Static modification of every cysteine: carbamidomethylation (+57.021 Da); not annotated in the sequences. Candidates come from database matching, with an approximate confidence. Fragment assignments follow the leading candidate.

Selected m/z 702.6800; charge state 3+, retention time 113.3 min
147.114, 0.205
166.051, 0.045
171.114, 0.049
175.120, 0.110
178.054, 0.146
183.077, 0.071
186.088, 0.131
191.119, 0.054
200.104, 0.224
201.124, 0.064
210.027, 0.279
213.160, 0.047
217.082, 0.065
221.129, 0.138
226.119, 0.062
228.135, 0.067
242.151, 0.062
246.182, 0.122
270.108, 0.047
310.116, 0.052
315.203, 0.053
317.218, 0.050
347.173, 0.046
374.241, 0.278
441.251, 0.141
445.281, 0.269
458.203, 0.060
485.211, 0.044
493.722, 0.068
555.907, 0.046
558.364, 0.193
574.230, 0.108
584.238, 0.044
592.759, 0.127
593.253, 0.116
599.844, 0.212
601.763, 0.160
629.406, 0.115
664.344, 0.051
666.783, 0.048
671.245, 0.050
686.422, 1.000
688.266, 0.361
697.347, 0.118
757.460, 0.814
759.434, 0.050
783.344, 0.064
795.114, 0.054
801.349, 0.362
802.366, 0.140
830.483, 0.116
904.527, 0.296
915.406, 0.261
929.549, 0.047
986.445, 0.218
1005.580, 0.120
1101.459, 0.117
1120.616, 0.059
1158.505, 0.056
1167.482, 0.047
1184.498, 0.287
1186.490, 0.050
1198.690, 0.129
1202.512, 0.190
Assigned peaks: 147.11 [y1]; 171.11 [internal AV]; 186.09 [internal NA]; 200.10 [internal AGA]; 217.08 [internal DT]; 228.14 [internal NI]; 242.15 [internal GAI]; 246.18 [y2]; 310.12 [b3]; 315.20 [y7++]; 317.22 [y3]; 347.17 [internal FAGA]; 374.24 [y4]; 445.28 [y5]; 458.20 [b8++]; 485.21 [b9-NH3++]; 493.72 [b9++]; 558.36 [y6]; 574.23 [b5]; 592.76 [b11-H2O++]; 593.25 [b11-NH3++]; 601.76 [b11++]; 629.41 [y7]; 664.34 [y20+++]; 666.78 [b12-NH3++]; 671.25 [b6-NH3]; 686.42 [y8]; 688.27 [b6]; 757.46 [y9]; 783.34 [b7-H2O]; 801.35 [b7]; 904.53 [y10]; 915.41 [b8]; 986.45 [b9]; 1005.58 [y11]; 1101.46 [b10]; 1120.62 [y12]; 1184.50 [b11-H2O]; 1202.51 [b11]
Peptide matches:
#1 DGHTYNINADTFAGAIAGAVK (99%)
PTMs: none
Molecular formula: C92H140N26O31
Theoretical neutral mass: 2105.0178 Da
Bonds covered: 18 of 20
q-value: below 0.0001
Observed mass: 2105.018 Da
Stretches of unproven order: G2-H3, T4-Y5

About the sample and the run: The digest was prepared with trypsin. Note that the instrument was Q Exactive.